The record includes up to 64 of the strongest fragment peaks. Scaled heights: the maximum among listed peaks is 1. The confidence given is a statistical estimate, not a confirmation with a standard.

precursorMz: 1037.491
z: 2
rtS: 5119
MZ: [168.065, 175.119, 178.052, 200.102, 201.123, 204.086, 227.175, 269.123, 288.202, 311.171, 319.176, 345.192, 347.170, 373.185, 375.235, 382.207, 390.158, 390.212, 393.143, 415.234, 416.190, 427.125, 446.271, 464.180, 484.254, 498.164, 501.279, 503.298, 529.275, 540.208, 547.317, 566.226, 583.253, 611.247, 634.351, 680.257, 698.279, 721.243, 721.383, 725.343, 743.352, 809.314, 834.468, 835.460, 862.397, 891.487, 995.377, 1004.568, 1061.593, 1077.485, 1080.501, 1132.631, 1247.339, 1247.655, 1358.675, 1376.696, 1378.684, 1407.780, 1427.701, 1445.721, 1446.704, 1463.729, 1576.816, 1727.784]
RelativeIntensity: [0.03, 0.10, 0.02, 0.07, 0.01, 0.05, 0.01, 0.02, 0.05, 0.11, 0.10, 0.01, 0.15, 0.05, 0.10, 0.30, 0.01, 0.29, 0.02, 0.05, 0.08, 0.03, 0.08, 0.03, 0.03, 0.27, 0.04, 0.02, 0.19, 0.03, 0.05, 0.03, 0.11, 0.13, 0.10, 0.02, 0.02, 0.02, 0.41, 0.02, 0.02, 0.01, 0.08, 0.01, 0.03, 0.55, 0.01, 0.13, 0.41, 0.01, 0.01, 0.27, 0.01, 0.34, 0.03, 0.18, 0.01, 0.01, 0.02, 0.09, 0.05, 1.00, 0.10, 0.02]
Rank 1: AGAFC[Trioxidation]LSEDAGLGISSTASLR
Estimated confidence: 0.90
Modifications: trioxidation on C5 | Monoisotopic mass: 2072.9684 Da | Precursor neutral mass: 2072.967 Da | Order not fixed by the main ion series: A1-A3
Fragment assignments: y1 (175.119); b3 (200.102); internal LS (201.123); y2 (288.202); a4 (319.176); b4 (347.170); y3 (375.235); internal GAFC[Trioxidation] (427.125); y4 (446.271); b5 (498.164); y5 (547.317); a6 (583.253); b6 (611.247); y6 (634.351); b7 (698.279); y7 (721.383); b8-H2O (809.314); y8 (834.468); y9 (891.487); b10-H2O (995.377); y10 (1004.568); y11 (1061.593); y12 (1132.631); y13 (1247.655); y14-H2O (1358.675); y14 (1376.696); y15-H2O (1445.721); y15-NH3 (1446.704); y15 (1463.729); y16 (1576.816)

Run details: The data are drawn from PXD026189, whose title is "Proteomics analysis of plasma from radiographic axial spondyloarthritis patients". The analysed material came from Homo sapiens. Sample conditions: material: depleted plasma; time: baseline; treatment: none (pre-treatment); clinical group: axial spondyloarthritis, non-responder. Peptides were produced with trypsin as the protease. Instrument of acquisition: Q Exactive HF.